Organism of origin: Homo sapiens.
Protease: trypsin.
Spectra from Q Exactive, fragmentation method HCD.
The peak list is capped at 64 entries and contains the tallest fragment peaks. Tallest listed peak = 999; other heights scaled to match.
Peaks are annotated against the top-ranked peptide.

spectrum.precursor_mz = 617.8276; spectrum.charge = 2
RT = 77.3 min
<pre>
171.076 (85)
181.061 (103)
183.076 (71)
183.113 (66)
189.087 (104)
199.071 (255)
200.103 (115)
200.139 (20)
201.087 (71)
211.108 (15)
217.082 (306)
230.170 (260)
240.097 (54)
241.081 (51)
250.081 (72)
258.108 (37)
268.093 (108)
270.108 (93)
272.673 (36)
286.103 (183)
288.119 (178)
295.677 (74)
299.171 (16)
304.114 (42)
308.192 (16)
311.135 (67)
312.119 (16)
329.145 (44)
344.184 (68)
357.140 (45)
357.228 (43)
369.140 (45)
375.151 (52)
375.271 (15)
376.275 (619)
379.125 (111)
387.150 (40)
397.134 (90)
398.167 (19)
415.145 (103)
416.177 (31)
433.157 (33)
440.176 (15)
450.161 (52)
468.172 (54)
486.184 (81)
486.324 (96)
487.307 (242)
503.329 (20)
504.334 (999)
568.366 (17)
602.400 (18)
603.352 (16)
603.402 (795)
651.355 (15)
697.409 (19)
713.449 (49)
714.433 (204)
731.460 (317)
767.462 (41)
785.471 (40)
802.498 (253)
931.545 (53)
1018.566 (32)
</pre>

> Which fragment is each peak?
y1 = 376.275 | y2 = 504.334 | y3 = 603.402 | y4 = 731.460 | y5 = 802.498 | y6 = 931.545 | y7 = 1018.566 | b2 = 217.082 | b3 = 304.114 | b4 = 433.157 | y2-H2O = 486.324 | y2-NH3 = 487.307 | y4-H2O = 713.449 | y4-NH3 = 714.433 | y5-NH3 = 785.471 | b2-H2O = 199.071 | b3-H2O = 286.103 | b4-H2O = 415.145 | b5-H2O = 486.184 | a2 = 189.087 | internal EA-H2O = 183.076 | internal AQ = 200.103 | internal EA = 201.087 | internal SEA-H2O = 270.108 | internal SEA = 288.119 | internal AQV = 299.171 | internal EAQ-H2O = 311.135 | internal EAQ = 329.145 | internal SSEA = 375.151 | internal SEAQ = 416.177 | tag ion = 230.170

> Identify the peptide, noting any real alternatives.
ESSEAQVQK(tmt) (very strong)